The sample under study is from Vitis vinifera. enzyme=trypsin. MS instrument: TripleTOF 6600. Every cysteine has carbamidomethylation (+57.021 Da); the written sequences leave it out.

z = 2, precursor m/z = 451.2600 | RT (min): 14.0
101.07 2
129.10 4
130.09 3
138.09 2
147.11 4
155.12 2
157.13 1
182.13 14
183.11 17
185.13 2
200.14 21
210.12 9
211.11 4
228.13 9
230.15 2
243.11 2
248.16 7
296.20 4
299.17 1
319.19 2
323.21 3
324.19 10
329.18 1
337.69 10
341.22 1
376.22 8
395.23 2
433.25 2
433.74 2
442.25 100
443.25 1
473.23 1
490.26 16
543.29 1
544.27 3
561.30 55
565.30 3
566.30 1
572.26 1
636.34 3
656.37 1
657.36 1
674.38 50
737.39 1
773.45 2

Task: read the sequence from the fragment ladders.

The precursor at m/z 451.2600 with charge 2+ has a neutral mass of 900.505 Da.

With water plus a proton (19.018) as the starting point, the y ladder from the C-terminus reads:
y1 147.11: +128.09 = K
y2 248.16: +101.05 = T
y3 319.19: +71.03 = A
y4 376.22: +57.03 = G
y5 490.26: +114.04 = N
y6 561.30: +71.04 = A
y7 674.38: +113.08 = L/I
y8 773.45: +99.07 = V
Intact peptide (MH+) less the final y ion: 128.06 = Q

b ladder (N-terminus first), start = proton (1.007):
b2 228.13: +227.12 = tentatively A + R, or L/I + N, or Q + V, order unknown
b3 341.22: +113.09 = L/I

The matching sequence is QVIANGATK, which has a calculated mass of 900.503 Da. Caveat: nothing in these steps tells L from I.

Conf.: confident, 99%
Matched peaks:
101.07	a1
129.10	y1-H2O
130.09	y1-NH3
147.11	y1
157.13	internal IA-CO
185.13	internal IA
200.14	a2
210.12	b2-H2O
211.11	b2-NH3
228.13	b2
230.15	y2-H2O
243.11	internal ANG
248.16	y2
299.17	internal IAN
319.19	y3
323.21	b3-H2O
324.19	b3-NH3
329.18	y7-NH3^2
337.69	y7^2
341.22	b3
376.22	y4
395.23	b4-NH3
442.25	precursor-H2O^2
473.23	y5-NH3
490.26	y5
543.29	y6-H2O
544.27	y6-NH3
561.30	y6
565.30	b6-H2O
636.34	b7-H2O
656.37	y7-H2O
657.36	y7-NH3
674.38	y7
737.39	b8-H2O
773.45	y8